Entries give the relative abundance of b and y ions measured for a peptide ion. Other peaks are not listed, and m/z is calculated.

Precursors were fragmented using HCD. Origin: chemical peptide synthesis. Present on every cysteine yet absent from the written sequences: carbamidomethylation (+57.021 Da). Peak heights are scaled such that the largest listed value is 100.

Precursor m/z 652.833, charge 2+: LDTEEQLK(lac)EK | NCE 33
147.113 34 y1+
229.118 75 b2+
276.155 28 y2+
330.166 27 b3+
459.209 5 b4+
476.271 74 y3+
538.777 2 y8++
588.251 2 b5+
589.356 55 y4+
716.310 8 b6+
717.414 42 y5+
846.457 100 y6+
975.499 56 y7+
1076.547 81 y8+
1191.574 64 y9+

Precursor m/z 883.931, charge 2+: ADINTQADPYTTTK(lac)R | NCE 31
175.119 10 y1+
187.071 5 b2+
300.155 8 b3+
375.235 4 y2+
414.198 7 b4+
469.751 3 y7++
476.283 7 y3+
515.246 11 b5+
527.264 1 y8++
577.330 11 y4+
626.812 1 y10++
643.305 4 b6+
677.336 1 y11++
678.378 10 y5+
714.342 2 b7+
734.357 1 y12++
829.369 1 b8+
841.441 6 y6+
938.494 100 y7+
1053.521 30 y8+
1089.485 1 b10+
1124.558 27 y9+
1252.617 14 y10+
1353.664 12 y11+
1467.707 4 y12+

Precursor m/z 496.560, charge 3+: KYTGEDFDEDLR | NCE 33
175.119 29 y1+
288.203 100 y2+
290.142 2 b5++
292.166 9 b2+
393.213 8 b3+
403.230 26 y3+
450.235 5 b4+
532.273 40 y4+
579.277 11 b5+
647.299 67 y5+
657.280 2 b11++
694.304 57 b6+
794.368 7 y6+
841.373 4 b7+
909.395 5 y7+
956.400 4 b8+

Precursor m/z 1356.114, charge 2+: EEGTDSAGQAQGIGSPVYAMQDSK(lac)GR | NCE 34
175.119 10 y1+
232.140 14 y2+
259.092 8 b2+
519.289 49 y4+
634.315 14 y5+
762.374 19 y6+
893.415 24 y7+
964.452 39 y8+
1127.515 39 y9+
1323.636 81 y11+
1410.668 20 y12+
1467.690 100 y13+
1580.774 20 y14+
1637.795 55 y15+
1765.854 17 y16+
1836.891 14 y17+